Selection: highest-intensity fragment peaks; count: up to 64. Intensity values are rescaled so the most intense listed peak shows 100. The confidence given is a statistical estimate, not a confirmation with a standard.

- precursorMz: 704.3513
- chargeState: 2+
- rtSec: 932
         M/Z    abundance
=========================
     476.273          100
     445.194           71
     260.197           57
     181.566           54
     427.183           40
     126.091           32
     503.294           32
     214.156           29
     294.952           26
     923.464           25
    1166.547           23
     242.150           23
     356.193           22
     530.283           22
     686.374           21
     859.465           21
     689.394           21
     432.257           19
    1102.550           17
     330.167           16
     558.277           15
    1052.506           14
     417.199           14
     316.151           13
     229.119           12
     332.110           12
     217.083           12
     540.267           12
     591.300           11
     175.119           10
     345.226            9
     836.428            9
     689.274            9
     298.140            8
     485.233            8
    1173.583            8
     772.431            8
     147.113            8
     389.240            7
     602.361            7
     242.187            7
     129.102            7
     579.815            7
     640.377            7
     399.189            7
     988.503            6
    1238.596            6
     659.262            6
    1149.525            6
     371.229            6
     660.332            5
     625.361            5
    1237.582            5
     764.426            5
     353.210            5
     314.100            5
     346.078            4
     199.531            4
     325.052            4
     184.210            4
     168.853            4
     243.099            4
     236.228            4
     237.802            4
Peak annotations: 126.091 K(ac)-NH3 immonium, 175.119 y(1), 214.156 a(2), 242.150 b(2), 345.226 y(2), 356.193 b(3), 432.257 y(3), 485.233 b(4), 503.294 y(4), 602.361 y(5), 689.394 y(6), 772.431 y(7)-CH4SO, 836.428 y(7), 859.465 y(8)-CH4SO, 923.464 y(8), 988.503 y(9)-CH4SO, 1052.506 y(9), 1102.550 y(10)-CH4SO, 1149.525 y(10)-NH3, 1166.547 y(10), 1173.583 y(11)-CH4SO, 1237.582 y(11)
Proposed sequence: K(ac)ANESM(ox)SVASK(ac)R
How sure: highly likely, 90%
Mods: acetylation on K1, oxidation on M6 and acetylation on K11
Formula: C56H98N18O22S
Calculated mass: 1406.6824 Da
Precursor error: +4.0 ppm
Share of listed intensity explained: 35%
Bond coverage: 11 of 11
Protein: Mitochondrial phosphate carrier protein 2 (PIC2, P40035)
Position in protein: 244-255
Species: Saccharomyces cerevisiae
Measured neutral mass: 1406.688 Da
Residues the ladder does not order: none

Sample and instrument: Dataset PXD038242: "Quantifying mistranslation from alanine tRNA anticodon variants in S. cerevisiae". Origin (species): Saccharomyces cerevisiae. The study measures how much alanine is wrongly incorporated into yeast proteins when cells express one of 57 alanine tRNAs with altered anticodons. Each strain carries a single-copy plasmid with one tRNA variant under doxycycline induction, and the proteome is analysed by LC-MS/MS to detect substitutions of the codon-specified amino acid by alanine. Bead-beating lysis, reduction/alkylation, LysC digestion (or Sulfo-NHS acetylation plus trypsin for Lys variants), C18 stage-tip desalting; C18 nanoLC 95-min gradient, Orbitrap Eclipse data-dependent HCD MS/MS. The digesting enzyme was trypsin. Fragmentation by HCD; spectra measured on Orbitrap Eclipse.